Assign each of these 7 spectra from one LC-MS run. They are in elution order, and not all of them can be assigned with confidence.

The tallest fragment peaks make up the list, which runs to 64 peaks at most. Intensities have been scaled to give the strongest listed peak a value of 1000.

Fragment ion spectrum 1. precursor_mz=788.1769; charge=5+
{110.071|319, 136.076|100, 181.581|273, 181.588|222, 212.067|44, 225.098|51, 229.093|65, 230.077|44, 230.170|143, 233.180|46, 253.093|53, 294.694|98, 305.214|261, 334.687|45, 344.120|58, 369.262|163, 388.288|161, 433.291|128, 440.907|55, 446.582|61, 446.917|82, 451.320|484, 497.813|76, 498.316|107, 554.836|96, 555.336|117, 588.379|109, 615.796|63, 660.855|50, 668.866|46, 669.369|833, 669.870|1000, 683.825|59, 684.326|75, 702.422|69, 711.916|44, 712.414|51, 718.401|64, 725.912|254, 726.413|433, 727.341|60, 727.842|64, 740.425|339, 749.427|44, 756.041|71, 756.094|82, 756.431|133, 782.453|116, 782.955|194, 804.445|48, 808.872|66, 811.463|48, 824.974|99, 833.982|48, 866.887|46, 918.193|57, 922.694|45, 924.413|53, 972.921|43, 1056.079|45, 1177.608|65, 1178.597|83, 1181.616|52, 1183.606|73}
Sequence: [+304.2071]-K[+304.2071]QENNDILTTNNNDYSHDNS[+79.9663]NDNHK[+304.2071]
Estimated probability: 0.65
Alternatives: [+304.2071]-K[+304.2071]QENNDILTTNNNDYS[+79.9663]HDNSNDNHK[+304.2071] (0.30)
The doubt is over which residue is modified.
Fragment assignments under the best match: immonium H 110.071 | immonium Y 136.076 | y2++ 294.694 | whole tag 305.214 | int(NND) 344.120 | b1++ 369.262 | b2++ 433.291 | y1 451.320 | b3++ 497.813 | b4++ 554.836 | b4++ M+1 555.336 | y2 588.379 | b6-NH3++ 660.855 | b6++ 669.369 | b6++ M+1 669.870 | y9-H3PO4++ 683.825 | y9-H3PO4++ M+1 684.326 | y3 702.422 | b7++ 725.912 | b7++ M+1 726.413 | y10-H3PO4++ 727.341 | y10-H3PO4++ M+1 727.842 | b8++ 782.453 | b8++ M+1 782.955 | y11-H3PO4++ 808.872

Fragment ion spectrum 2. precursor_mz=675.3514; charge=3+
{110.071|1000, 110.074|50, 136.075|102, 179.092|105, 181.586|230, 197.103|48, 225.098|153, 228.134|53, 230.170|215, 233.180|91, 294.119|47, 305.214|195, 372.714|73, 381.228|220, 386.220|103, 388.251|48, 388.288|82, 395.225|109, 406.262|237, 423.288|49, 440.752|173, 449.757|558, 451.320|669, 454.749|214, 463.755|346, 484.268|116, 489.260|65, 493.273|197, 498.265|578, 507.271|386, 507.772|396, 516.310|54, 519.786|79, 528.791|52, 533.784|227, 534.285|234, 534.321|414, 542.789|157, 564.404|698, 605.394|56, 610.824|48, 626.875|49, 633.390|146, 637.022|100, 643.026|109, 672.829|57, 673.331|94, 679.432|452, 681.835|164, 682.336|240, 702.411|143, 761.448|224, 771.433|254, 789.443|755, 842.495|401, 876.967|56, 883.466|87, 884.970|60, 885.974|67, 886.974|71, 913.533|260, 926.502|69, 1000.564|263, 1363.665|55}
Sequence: [+304.2071]-TQVS[+79.9663]SHSAYDLK[+304.2071]
Estimated probability: 0.85
Alternatives: [+304.2071]-TQVSS[+79.9663]HSAYDLK[+304.2071] (0.10)
The doubt is over which residue is modified.
Fragment assignments under the best match: immonium H 110.071 | immonium Y 136.075 | int(SH-CO) 197.103 | int(SH) 225.098 | int(QV) 228.134 | whole tag 305.214 | b1 406.262 | y1 451.320 | b6-H3PO4++ 463.755 | b7-H3PO4++ 507.271 | b7-H3PO4++ M+1 507.772 | b2-H2O 516.310 | b2 534.321 | b8-H3PO4++ 542.789 | y2 564.404 | a3 605.394 | b3 633.390 | y3 679.432 | b10-H3PO4++ 681.835 | b10-H3PO4++ M+1 682.336 | b4-H3PO4 702.411 | b5-H3PO4 789.443 | y4 842.495 | y5 913.533 | b6-H3PO4 926.502 | y6 1000.564

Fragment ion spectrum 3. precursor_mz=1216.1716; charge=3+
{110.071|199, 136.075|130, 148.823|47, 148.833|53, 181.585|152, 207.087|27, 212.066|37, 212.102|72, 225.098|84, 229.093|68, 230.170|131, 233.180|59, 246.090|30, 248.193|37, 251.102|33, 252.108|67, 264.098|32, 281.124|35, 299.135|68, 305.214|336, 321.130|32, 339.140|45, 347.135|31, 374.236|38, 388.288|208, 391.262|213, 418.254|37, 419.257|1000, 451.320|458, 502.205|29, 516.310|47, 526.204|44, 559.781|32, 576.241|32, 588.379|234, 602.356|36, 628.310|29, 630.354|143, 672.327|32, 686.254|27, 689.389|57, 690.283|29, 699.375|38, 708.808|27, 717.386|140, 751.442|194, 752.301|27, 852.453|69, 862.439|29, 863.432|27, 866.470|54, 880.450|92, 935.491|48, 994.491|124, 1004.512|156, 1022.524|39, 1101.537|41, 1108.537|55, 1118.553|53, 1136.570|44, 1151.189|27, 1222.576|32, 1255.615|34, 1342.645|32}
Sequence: [+304.2071]-NPNSYNNNNNMNSYYS[+79.9663]HNSS[+79.9663]DYHK[+304.2071]
Estimated probability: 0.30
Alternatives: [+304.2071]-NPNSYNNNNNMNS[+79.9663]YYSHNSS[+79.9663]DYHK[+304.2071] (0.25); [+304.2071]-NPNSYNNNNNMNSYY[+79.9663]SHNSS[+79.9663]DYHK[+304.2071] (0.15); [+304.2071]-NPNSYNNNNNMNSY[+79.9663]YSHNSS[+79.9663]DYHK[+304.2071] (0.15)
The doubt is over which residue is modified.
Fragment assignments under the best match: immonium H 110.071 | immonium Y 136.075 | int(PN) 212.102 | int(NN) 229.093 | int(NM) 246.090 | int(SY) 251.102 | int(HN) 252.108 | int(PNS-H2O) 281.124 | int(PNS) 299.135 | whole tag 305.214 | int(HNS-H2O) 321.130 | int(HNS) 339.140 | a1 391.262 | b1 419.257 | y1 451.320 | b2 516.310 | int(PNSYN) 576.241 | y2 588.379 | a3 602.356 | b3 630.354 | a4 689.389 | int(PNSYNN) 690.283 | b4-H2O 699.375 | b4 717.386 | y3 751.442 | a5 852.453 | b5-H2O 862.439 | y4 866.470 | b5 880.450 | y5-H3PO4 935.491 | b6 994.491 | y6-H3PO4 1022.524 | b7 1108.537 | y7-H3PO4 1136.570 | b8 1222.576

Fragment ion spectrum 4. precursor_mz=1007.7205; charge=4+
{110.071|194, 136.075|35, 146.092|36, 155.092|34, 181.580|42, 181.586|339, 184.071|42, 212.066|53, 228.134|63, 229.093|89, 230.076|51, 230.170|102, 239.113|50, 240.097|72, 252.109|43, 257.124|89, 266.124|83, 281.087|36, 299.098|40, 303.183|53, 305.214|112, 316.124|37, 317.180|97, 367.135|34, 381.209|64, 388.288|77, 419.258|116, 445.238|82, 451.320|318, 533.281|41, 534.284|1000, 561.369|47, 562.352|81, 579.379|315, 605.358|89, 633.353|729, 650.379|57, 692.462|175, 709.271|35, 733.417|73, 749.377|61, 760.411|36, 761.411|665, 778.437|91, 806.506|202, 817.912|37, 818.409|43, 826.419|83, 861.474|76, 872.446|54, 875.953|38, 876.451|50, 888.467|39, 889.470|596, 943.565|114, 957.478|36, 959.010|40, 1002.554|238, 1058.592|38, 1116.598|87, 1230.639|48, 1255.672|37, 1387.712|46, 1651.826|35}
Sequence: [+304.2071]-NDVQQINNSQNNNDNYVHQMT[+79.9663]NDHNIQK[+304.2071]
Estimated probability: 0.99
Alternatives: n/a
Fragment assignments: immonium H 110.071 | immonium Y 136.075 | int(VQ) 228.134 | int(NN) 229.093 | int(ND) 230.076 | int(HN) 252.109 | int(QQ) 257.124 | int(HQ) 266.124 | whole tag 305.214 | int(NNS) 316.124 | int(NDH) 367.135 | b1 419.258 | y1 451.320 | b2 534.284 | y2-H2O 561.369 | y2-NH3 562.352 | y2 579.379 | a3 605.358 | b3 633.353 | y3 692.462 | a4 733.417 | b4 761.411 | y4 806.506 | y11-H3PO4++ 826.419 | a5 861.474 | b5-NH3 872.446 | y12-H3PO4++ 875.953 | y12-H3PO4++ M+1 876.451 | b5 889.470 | y5 943.565 | y13-H3PO4++ 957.478 | b6 1002.554 | y6 1058.592 | b7 1116.598 | b8 1230.639 | y8-H3PO4 1255.672 | y11-H3PO4 1651.826

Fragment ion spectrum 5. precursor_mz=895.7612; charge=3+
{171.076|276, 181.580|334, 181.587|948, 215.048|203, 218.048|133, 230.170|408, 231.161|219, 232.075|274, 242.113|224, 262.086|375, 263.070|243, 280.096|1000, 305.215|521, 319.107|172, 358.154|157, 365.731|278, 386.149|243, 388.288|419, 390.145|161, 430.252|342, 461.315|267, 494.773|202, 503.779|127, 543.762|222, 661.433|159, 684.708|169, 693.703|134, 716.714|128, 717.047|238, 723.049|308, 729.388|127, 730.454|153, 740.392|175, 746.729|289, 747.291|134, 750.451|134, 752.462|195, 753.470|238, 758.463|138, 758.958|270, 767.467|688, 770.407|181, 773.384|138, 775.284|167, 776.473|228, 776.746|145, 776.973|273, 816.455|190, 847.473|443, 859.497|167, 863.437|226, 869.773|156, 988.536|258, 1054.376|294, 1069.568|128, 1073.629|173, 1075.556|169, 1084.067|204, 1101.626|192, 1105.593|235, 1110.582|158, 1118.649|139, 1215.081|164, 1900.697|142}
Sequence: [+304.2071]-RLSS[+79.9663]EEIK[+304.2071]PAGC[+57.0215]C[+57.0215]SAAC[+57.0215]T
Estimated probability: 0.90
Alternatives: n/a
Fragment assignments: b1++ 231.161 | y2-H2O 262.086 | y2 280.096 | whole tag 305.215 | int(C[+57.0215]SA) 319.107 | b4-H3PO4++ 365.731 | int(PAGC[+57.0215]) 386.149 | int(C[+57.0215]SAA) 390.145 | b5-H3PO4++ 430.252 | b1 461.315 | b6-H3PO4++ 494.773 | b6++ 543.762 | b3 661.433 | b4-H3PO4 730.454 | b8-H3PO4++ 767.467 | b8++ 816.455 | b5-H3PO4 859.497 | b6-H3PO4 988.536 | y10 1054.376 | b7-H3PO4 1101.626

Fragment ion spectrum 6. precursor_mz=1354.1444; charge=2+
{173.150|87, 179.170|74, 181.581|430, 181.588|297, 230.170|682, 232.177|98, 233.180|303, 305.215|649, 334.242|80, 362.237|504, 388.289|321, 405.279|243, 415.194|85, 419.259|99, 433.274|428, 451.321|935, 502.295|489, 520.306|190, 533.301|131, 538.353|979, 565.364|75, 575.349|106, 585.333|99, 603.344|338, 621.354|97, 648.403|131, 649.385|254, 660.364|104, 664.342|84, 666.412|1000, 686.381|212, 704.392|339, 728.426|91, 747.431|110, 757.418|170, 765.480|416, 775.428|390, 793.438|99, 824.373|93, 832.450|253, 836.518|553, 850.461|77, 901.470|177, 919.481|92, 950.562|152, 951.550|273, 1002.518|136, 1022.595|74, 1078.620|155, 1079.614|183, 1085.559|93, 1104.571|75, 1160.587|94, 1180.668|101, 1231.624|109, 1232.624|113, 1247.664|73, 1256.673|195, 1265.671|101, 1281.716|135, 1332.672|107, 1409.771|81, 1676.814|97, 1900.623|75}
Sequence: [+304.2071]-GASTTAGS[+79.9663]TTGATT[+79.9663]GANAVQSK[+304.2071]
Estimated probability: 0.25
Alternatives: [+304.2071]-GASTTAGS[+79.9663]T[+79.9663]TGATTGANAVQSK[+304.2071] (0.20); [+304.2071]-GASTTAGS[+79.9663]TTGAT[+79.9663]TGANAVQSK[+304.2071] (0.15); [+304.2071]-GASTTAGS[+79.9663]TT[+79.9663]GATTGANAVQSK[+304.2071] (0.15)
The doubt is over which residue is modified.
Fragment assignments under the best match: whole tag 305.215 | a1 334.242 | b1 362.237 | a2 405.279 | b2 433.274 | y1 451.321 | b3-H2O 502.295 | b3 520.306 | y2 538.353 | b4-H2O 603.344 | b4 621.354 | y3-H2O 648.403 | y3-NH3 649.385 | y3 666.412 | b5-H2O 704.392 | y4 765.480 | b6-H2O 775.428 | b6 793.438 | b7-H2O 832.450 | y5 836.518 | b7 850.461 | b8-H3PO4 919.481 | y6 950.562 | y8 1078.620 | y8 M+1 1079.614

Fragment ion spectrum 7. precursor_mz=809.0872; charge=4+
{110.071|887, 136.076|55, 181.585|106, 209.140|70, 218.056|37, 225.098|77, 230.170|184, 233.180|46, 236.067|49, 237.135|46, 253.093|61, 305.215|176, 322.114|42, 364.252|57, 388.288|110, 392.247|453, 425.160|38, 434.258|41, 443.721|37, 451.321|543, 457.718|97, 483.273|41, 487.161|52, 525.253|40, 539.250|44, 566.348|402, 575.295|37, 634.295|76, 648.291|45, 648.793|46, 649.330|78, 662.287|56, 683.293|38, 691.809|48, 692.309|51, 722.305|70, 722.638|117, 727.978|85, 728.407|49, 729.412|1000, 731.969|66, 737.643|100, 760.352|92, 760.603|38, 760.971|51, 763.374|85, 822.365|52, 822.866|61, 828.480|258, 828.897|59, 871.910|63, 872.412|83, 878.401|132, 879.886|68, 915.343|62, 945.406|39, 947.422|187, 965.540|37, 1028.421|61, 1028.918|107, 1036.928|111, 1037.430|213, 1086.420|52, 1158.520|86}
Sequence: [+304.2071]-SPC[+57.0215]NDS[+79.9663]PNHSFNNMS[+79.9663]DHVYDK[+304.2071]
Estimated probability: 0.98
Alternatives: n/a
Fragment assignments: immonium H 110.071 | immonium Y 136.076 | int(HV-CO) 209.140 | int(HS) 225.098 | int(HV) 237.135 | int(DH) 253.093 | whole tag 305.215 | a1 364.252 | b1 392.247 | y1 451.321 | y5++ 483.273 | int(PC[+57.0215]ND) 487.161 | y2 566.348 | y7-H3PO4++ 575.295 | b9-H3PO4++ 648.291 | b9-H3PO4++ M+1 648.793 | b3 649.330 | b10-H3PO4++ 691.809 | b10-H3PO4++ M+1 692.309 | y3 729.412 | b4 763.374 | b12-H3PO4++ 822.365 | b12-H3PO4++ M+1 822.866 | y4 828.480 | y12-H3PO4++ 871.910 | y12-H3PO4++ M+1 872.412 | b5 878.401 | b6-H3PO4 947.422 | y5 965.540 | b8-H3PO4 1158.520

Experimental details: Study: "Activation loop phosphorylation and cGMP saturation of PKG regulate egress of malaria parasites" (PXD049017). The sample was prepared from Plasmodium falciparum 3D7. Recorded for this sample: strain: 3D7; material: schizonts; treatment: compound 2 for 2 h then washout for 15 min; extract: phosphopeptides (SMOAC TiO2 and Fe-NTA), high pH reversed-phase fraction; tmt mix: PKG-GFP control, pkg T695A and pkg T695E lines (rapamycin treated), 3 biological x 2 technical replicates; fraction: 4. Digestion was done with trypsin. MS/MS on Orbitrap Eclipse, fragmentation by HCD.